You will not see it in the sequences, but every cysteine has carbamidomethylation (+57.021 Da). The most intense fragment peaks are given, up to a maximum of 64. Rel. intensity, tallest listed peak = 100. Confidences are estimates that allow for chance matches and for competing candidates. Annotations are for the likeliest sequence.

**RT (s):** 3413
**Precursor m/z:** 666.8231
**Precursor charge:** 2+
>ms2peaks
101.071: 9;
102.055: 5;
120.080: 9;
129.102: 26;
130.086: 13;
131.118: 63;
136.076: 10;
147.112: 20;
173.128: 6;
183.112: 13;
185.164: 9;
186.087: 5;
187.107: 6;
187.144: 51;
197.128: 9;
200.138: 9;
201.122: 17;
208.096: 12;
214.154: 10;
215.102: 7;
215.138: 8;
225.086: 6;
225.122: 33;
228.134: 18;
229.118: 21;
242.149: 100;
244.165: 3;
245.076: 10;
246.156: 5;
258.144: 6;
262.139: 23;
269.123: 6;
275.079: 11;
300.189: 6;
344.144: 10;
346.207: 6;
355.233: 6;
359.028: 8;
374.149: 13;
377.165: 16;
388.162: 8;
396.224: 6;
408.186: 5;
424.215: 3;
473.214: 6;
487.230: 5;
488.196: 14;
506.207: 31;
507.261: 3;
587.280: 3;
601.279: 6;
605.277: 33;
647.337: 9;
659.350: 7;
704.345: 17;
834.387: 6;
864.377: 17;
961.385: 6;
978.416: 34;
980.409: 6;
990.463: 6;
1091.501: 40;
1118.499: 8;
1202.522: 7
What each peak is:
y1: 147.112
y2: 262.139
y3: 377.165
y4: 506.207
y5: 605.277
y6: 704.345
y7: 864.377
y8: 978.416
y9: 1091.501
b2: 242.149
b3: 355.233
y1-H2O: 129.102
y1-NH3: 130.086
y4-H2O: 488.196
y8-NH3: 961.385
y10-NH3: 1202.522
y10-H2O^2+: 601.279
b2-NH3: 225.122
a2: 214.154
internal IN-CO: 200.138
internal VE-CO: 201.122
internal IN: 228.134
internal VE: 229.118
internal ED: 245.076
internal NC: 275.079
internal VED: 344.144
internal NCV: 374.149
internal INC: 388.162
internal NCVV: 473.214
internal INCV: 487.230
Q immonium: 101.071
E immonium: 102.055
Assignment: LQINCVVEDDK
Confidence: very high, 99%
Elemental formula: C55H93N15O21S | Theoretical neutral mass: 1331.6391 Da | Precursor error: -5.6 ppm | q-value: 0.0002 | From protein: Elongation factor 1-beta (EFB1, P32471) | Residues: 168-178

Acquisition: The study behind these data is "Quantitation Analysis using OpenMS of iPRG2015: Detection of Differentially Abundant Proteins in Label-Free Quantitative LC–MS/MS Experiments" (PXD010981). The sample material stems from Saccharomyces cerevisiae. Sample conditions: strain: S288c (ATCC 204508); material: tryptic digest of whole cells with spiked-in protein digests; spike-in mixture: sample 1. Digestion of the proteins employed trypsin. The instrument in this experiment was Q Exactive; ions were fragmented by HCD.